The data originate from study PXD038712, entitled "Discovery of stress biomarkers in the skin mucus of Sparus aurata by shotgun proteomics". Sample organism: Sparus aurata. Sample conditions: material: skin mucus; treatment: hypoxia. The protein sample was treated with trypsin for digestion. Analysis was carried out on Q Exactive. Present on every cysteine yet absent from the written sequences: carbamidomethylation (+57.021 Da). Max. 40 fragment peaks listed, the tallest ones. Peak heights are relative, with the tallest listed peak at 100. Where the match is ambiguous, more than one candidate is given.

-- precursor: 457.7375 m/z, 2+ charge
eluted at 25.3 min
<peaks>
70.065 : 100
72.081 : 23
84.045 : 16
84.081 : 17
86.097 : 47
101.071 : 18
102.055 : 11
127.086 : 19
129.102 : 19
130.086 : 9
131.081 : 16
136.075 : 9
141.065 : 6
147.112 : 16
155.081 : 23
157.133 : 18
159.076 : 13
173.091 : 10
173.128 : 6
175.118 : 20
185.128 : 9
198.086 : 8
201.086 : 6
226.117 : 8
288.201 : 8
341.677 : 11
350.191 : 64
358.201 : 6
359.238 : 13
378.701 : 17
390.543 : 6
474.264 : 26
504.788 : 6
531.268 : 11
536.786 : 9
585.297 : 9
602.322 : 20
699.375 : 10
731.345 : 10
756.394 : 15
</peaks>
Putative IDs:
* ASGPQDALR, probability 0.99
PTMs: none
Formula: C37H63N13O14
Monoisotopic mass: 913.4617 Da
Mass error: -1.4 ppm
Explained intensity: 75%
Bonds covered: 7 of 8
Source protein: Clustered mitochondria protein homolog (si:ch211-166a6.5, A0A671VX12)
Stretches of unproven order: A1-S2
Assigned peaks:
| m/z | ion |
|---|---|
| 70.07 | imm P |
| 84.05 | imm Q-NH3 |
| 86.10 | imm L/I |
| 101.07 | imm Q |
| 127.09 | internal GP-CO |
| 131.08 | a(2) |
| 141.07 | b(2)-H2O |
| 155.08 | internal GP |
| 157.13 | internal AL-CO |
| 159.08 | b(2) |
| 175.12 | y(1) |
| 185.13 | internal AL |
| 198.09 | b(3)-H2O |
| 226.12 | internal PQ |
| 288.20 | y(2) |
| 341.68 | y(6)-NH3(2+) |
| 350.19 | y(6)(2+) |
| 359.24 | y(3) |
| 378.70 | y(7)(2+) |
| 474.26 | y(4) |
| 585.30 | y(5)-NH3 |
| 602.32 | y(5) |
| 699.38 | y(6) |
| 756.39 | y(7) |